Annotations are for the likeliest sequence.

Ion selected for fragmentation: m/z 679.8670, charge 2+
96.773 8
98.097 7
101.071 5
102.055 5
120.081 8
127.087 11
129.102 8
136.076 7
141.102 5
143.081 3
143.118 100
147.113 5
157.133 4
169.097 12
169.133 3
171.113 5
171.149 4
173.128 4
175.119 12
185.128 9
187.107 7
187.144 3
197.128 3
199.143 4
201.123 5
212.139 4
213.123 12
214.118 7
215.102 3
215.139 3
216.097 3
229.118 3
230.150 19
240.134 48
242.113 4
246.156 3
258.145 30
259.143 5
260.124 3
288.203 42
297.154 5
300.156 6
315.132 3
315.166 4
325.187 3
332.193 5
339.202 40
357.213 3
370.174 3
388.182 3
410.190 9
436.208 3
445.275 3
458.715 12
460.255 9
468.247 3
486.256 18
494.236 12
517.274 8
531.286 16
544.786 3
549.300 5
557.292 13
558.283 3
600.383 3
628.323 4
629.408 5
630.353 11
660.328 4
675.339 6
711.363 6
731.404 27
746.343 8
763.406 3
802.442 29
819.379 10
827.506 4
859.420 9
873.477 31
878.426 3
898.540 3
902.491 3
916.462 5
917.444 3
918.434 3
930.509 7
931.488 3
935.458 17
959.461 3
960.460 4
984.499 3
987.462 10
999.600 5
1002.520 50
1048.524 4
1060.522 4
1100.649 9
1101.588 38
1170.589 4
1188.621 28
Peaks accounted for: 102.055 imm E; 143.081 int(AA); 143.118 a1; 169.097 int(SV-H2O); 171.113 b1; 173.128 int(TV-CO); 175.119 y1; 187.107 int(SV); 201.123 int(TV); 229.118 int(VE); 230.150 a2; 240.134 b2-H2O; 258.145 b2; 288.203 y2; 300.156 int(VEA); 339.202 b3-H2O; 357.213 b3; 460.255 y4; 468.247 b4-H2O; 486.256 b4; 531.286 y5; 557.292 b5; 628.323 b6; 630.353 y6; 711.363 b7-H2O; 731.404 y7; 802.442 y8; 873.477 y9; 1002.520 y10; 1101.588 y11; 1188.621 y12
Best match: [Carbamidomethyl]-ISVEAATVAGDIR
Probability correct: 0.85
Could also be: nothing close
Precursor error: -0.5 ppm | Explained intensity: 63% | Backbone bonds with an ion: 11 of 12 | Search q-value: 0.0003 | Measured neutral mass: 1357.719 Da

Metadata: Conditions of this sample: organism: Synechococcus; treatment: cyanophage infection. The protease used was trypsin. Fragmentation by HCD; spectra measured on Q Exactive.